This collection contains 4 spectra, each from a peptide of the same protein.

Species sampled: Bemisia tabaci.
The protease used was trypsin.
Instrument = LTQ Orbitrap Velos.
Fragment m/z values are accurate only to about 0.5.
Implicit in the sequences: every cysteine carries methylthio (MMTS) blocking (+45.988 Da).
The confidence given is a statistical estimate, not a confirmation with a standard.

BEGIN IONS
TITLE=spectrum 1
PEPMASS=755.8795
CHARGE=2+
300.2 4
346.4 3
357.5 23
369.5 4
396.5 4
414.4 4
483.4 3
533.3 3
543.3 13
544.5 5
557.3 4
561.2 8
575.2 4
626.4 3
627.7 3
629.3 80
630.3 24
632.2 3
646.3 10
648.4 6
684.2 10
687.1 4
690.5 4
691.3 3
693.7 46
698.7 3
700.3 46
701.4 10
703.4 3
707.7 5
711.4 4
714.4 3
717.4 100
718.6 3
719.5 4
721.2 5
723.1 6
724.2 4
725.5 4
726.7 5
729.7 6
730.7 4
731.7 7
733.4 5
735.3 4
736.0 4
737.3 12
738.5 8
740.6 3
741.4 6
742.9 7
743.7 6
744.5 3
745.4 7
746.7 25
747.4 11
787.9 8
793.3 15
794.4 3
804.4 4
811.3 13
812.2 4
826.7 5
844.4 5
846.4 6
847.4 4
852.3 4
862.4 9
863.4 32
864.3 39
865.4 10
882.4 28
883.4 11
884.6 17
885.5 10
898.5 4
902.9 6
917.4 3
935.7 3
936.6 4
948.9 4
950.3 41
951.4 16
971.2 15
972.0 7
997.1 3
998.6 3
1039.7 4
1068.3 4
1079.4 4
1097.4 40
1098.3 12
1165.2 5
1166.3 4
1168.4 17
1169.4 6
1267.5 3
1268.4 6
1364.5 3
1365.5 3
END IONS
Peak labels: 629.3 (y6) | 700.3 (y7 +A) | 863.4 (y8 +Y) | 950.3 (y9 +S) | 1097.4 (y10 +F) | 1168.4 (y11 +A) | 561.2 (b6) | 648.4 (b7 +S) | 811.3 (b8 +Y) | 882.4 (b9 +A) | 1364.5 (b14) | 846.4 (y8-17) | 1079.4 (y10-18) | 543.3 (b6-18) | 793.3 (b8-18) | 864.3 (b9-18) | 533.3 (a6) | 746.7 (precursor-18(2+)) | 544.5 (b6-18 13C) | 701.4 (y7 13C) | 794.4 (b8-18 13C) | 812.2 (b8 13C) | 847.4 (y8-17 13C) | 865.4 (b9-18 13C) | 883.4 (b9 13C) | 951.4 (y9 13C) | 1098.3 (y10 13C) | 1169.4 (y11 13C) | 1365.5 (b14 13C)
Suggested sequence: ATGLAFSYAPGEAQK [99%]

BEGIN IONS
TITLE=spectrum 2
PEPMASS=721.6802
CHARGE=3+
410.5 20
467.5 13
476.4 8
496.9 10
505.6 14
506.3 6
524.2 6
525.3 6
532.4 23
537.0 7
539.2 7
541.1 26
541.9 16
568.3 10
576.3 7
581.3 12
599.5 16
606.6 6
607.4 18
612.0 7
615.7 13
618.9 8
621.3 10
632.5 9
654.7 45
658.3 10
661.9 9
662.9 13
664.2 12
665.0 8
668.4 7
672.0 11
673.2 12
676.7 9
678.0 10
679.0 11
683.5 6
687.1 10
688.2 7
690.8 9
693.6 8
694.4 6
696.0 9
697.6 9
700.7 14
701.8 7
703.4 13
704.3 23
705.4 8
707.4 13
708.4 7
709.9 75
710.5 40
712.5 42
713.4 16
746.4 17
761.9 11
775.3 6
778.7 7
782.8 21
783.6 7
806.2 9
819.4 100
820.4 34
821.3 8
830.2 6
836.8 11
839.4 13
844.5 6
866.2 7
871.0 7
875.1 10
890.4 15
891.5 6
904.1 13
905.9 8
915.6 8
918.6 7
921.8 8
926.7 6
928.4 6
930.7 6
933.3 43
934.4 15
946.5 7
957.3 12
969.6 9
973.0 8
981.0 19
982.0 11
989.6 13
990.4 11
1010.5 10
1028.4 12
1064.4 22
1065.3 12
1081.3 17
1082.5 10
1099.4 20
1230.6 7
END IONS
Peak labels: 476.4 (y4) | 819.4 (y7 +PDM) | 933.3 (y8 +N) | 1064.4 (y9 +M) | 568.3 (y10(2+) +A) | 618.9 (y11(2+) +T) | 654.7 (y12(2+) +A) | 782.8 (y14(2+) +QE) | 875.1 (y16(2+) +AI) | 599.5 (b6) | 1028.4 (b10) | 1099.4 (b11 +A) | 1230.6 (b12 +M) | 615.7 (b12(2+)) | 844.5 (b16(2+)) | 704.3 (y6-18) | 709.9 (y13-18(2+)) | 581.3 (b6-18) | 712.5 (b14-18(2+)) | 839.4 (y15(2+) or b8-17) | 705.4 (y6-18 13C) | 820.4 (y7 13C) | 934.4 (y8 13C) | 1065.3 (y9 13C)
Suggested sequence: ALTEAIQEATAMNPDMTVEK [99%]

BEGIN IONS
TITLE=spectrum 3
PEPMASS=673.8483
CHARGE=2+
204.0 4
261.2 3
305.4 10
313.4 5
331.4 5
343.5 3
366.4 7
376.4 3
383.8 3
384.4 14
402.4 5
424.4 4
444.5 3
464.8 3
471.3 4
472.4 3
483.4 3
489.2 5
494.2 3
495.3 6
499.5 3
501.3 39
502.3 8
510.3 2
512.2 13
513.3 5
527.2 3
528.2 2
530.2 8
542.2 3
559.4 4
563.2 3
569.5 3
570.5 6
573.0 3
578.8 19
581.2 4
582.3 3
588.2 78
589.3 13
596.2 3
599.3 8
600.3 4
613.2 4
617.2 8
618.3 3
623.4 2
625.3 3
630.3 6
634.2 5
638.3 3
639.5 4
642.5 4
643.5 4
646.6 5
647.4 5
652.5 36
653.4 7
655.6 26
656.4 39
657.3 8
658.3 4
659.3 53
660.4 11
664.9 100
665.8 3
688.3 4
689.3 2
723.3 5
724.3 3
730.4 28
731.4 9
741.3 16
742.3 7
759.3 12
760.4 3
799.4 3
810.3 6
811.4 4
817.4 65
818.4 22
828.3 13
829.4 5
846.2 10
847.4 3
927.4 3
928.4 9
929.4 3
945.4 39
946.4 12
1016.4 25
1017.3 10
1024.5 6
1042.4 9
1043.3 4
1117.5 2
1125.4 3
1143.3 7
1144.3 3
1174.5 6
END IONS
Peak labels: 204.0 (y2 +GK) | 501.3 (y5 +PVT) | 588.2 (y6 +S) | 659.3 (y7 +A) | 730.4 (y8 +A) | 817.4 (y9 +S) | 945.4 (y10 +Q) | 1016.4 (y11 +A) | 1117.5 (y12 +T) | 1174.5 (y13 +G) | 530.2 (b6) | 617.2 (b7 +S) | 688.3 (b8 +A) | 759.3 (b9 +A) | 846.2 (b10 +S) | 1042.4 (b12 +PV) | 799.4 (y9-18) | 927.4 (y10-18) | 928.4 (y10-17) | 578.8 (y13-18(2+)) | 512.2 (b6-18) | 599.3 (b7-18) | 741.3 (b9-18) | 828.3 (b10-18) | 1024.5 (b12-18) | 1125.4 (b13-18) | 664.9 (precursor-18(2+)) | 589.3 (y6 13C) | 618.3 (b7 13C) | 660.4 (y7 13C) | 731.4 (y8 13C) | 760.4 (b9 13C) | 818.4 (y9 13C) | 829.4 (b10-18 13C) | 847.4 (b10 13C) | 929.4 (y10-17 13C) | 946.4 (y10 13C) | 1017.3 (y11 13C) | 1043.3 (b12 13C)
Suggested sequence: TAGTAQSAASPVTGK [99%]

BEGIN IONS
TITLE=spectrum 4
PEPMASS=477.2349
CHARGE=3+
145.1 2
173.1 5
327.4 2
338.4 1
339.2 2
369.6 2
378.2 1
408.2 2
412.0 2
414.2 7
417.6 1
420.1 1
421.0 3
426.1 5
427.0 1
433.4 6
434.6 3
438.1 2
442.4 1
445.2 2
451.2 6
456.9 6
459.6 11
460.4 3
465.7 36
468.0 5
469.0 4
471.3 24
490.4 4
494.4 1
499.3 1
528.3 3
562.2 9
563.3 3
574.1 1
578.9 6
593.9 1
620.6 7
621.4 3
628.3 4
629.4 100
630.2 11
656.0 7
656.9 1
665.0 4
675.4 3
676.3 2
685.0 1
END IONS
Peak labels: 433.4 (y4) | 562.2 (y5 +E) | 675.4 (y6 +L) | 459.6 (y8(2+) +EN) | 528.3 (y9(2+) +H) | 578.9 (y10(2+) +T) | 629.4 (y11(2+) +T) | 665.0 (y12(2+) +A) | 173.1 (b2 +TA) | 145.1 (a2) | 471.3 (precursor-18(3+)) | 563.3 (y5 13C)
Suggested sequence: TATTHENLETNAK [99%]

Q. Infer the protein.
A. Moesin/ezrin/radixin homolog 1 (BEMITA_LOCUS9618, A0A9P0AFY3).

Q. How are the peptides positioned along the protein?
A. ATGLAFSYAPGEAQK (548-562), TAGTAQSAASPVTGK (817-831), TATTHENLETNAK (995-1007), ALTEAIQEATAMNPDMTVEK (1188-1207).

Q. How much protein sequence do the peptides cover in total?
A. 5%, that is 63 of 1222 residues.